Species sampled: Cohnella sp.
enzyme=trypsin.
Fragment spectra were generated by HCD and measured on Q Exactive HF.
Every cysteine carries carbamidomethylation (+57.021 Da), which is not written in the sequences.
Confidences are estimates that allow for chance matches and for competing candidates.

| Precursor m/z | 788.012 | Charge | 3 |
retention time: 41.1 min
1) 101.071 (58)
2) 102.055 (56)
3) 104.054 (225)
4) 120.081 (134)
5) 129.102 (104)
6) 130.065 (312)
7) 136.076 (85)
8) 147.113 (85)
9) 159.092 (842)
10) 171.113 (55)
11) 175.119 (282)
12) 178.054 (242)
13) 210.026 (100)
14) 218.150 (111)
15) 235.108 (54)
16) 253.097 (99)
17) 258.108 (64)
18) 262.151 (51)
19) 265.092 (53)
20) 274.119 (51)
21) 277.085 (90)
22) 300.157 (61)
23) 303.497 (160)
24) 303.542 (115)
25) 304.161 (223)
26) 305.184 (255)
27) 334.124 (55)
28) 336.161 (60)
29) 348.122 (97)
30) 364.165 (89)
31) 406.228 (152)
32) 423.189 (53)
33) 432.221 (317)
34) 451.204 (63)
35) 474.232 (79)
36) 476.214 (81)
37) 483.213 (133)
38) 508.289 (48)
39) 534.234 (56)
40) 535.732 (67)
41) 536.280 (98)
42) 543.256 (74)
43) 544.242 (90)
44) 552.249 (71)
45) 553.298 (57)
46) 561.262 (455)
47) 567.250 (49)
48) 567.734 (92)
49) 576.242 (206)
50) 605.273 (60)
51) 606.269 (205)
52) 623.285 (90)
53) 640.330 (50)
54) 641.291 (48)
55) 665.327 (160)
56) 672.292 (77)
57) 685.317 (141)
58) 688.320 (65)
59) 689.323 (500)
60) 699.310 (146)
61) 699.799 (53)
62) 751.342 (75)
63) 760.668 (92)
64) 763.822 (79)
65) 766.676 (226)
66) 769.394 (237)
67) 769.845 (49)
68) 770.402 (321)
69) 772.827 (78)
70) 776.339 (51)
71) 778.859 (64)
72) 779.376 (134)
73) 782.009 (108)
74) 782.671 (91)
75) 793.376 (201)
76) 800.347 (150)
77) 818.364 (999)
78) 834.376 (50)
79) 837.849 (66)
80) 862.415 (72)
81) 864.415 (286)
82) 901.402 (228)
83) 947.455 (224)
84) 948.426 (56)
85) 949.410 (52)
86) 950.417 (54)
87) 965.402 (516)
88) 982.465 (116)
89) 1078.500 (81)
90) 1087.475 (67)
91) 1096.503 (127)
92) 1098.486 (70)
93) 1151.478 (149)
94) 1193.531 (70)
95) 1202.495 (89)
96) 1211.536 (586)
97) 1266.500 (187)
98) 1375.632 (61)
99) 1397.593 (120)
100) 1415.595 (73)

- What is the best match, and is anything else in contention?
  IGEVHEGAATMDWM[Oxidation]EQEQER
Estimated probability: 99%

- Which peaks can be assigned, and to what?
  818.36 is y6, 159.09 is W immonium, 1211.54 is b12, 965.40 is y7, 689.32 is y5, 561.26 is y4, 432.22 is y3, 864.42 is b9, 175.12 is y1, 901.40 is y7-CH4SO, 766.68 is prec-CH4SO+++, 104.05 is M immonium, 947.46 is b10-H2O, 304.16 is y2, 576.24 is y8++, 606.27 is b12++, 793.38 is b8, 1266.50 is y9, 665.33 is b6, 800.35 is y6-H2O, 1151.48 is y8, 699.31 is b13++, 483.21 is y7++, 1096.50 is b11, 1397.59 is b13, 782.01 is prec-H2O+++, 536.28 is b5, 348.12 is internal-TMD, 567.73 is y8-NH3++, 277.09 is internal-M[Oxidation]E, 544.24 is y4-NH3, 1078.50 is b11-H2O, 474.23 is b10-H2O++, 763.82 is b14-H2O++, 772.83 is b14++, 672.29 is y5-NH3, 543.26 is y4-H2O, 1193.53 is b12-H2O, 1087.48 is y8-CH4SO, 258.11 is internal-EQ, 451.20 is y7-CH4SO++, 300.16 is b3, 336.16 is y5-H2O++, 101.07 is Q immonium, 102.06 is E immonium, 171.11 is b2, 334.12 is internal-WM[Oxidation], 508.29 is a5

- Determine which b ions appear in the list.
  b2, b3, b5, b6, b8, b9, b11, b12, b13 and b14.

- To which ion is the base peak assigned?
  m/z 818.364 = y6; the last 6 residues (EQEQER), charge 1+.